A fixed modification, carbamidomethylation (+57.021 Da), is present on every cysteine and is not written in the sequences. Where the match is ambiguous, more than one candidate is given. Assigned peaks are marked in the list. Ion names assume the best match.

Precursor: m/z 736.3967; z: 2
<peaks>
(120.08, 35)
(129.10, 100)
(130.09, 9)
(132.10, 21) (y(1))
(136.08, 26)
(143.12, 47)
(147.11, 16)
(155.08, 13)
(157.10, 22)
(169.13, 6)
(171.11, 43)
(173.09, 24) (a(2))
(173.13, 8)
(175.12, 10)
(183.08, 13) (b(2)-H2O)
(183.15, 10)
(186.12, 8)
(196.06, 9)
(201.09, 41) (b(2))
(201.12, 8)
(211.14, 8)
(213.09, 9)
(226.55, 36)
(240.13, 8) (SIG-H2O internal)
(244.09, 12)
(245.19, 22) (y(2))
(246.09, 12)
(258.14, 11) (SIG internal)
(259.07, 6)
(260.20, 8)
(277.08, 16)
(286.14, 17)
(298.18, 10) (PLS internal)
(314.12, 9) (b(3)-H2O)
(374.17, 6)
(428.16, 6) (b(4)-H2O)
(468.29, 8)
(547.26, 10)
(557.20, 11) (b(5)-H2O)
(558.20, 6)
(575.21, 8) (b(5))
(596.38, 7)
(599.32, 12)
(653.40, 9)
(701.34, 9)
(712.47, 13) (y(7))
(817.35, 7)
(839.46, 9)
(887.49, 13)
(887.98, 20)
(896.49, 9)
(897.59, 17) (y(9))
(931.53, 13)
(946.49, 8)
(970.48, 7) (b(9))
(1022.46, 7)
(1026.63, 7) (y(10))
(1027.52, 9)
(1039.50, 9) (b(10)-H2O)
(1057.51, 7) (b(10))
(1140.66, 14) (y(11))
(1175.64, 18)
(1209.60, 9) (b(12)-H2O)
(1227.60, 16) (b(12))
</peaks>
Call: EAMNEGKPLSIGLL
Estimated confidence: very strong
Could also be: -
PTMs: none
Chemical formula: C64H110N16O21S
Precursor mass error: +2.5 ppm
Share of listed intensity explained: 29%
Cleavages seen: 9 of 13
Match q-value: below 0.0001
Precursor neutral mass: 1470.779 Da
Cleavage: one end was not made by the enzyme
Order not fixed by the main ion series: E1-A2, G6-K7, P8-L9, I11-G12

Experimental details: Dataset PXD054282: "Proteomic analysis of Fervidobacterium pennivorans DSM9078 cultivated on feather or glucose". Origin (species): Fervidobacterium pennivorans DSM 9078. The sample: strain: DSM 9078; genome: CP003260. The enzyme used for digestion was trypsin. Acquisition instrument: Orbitrap Exploris 480.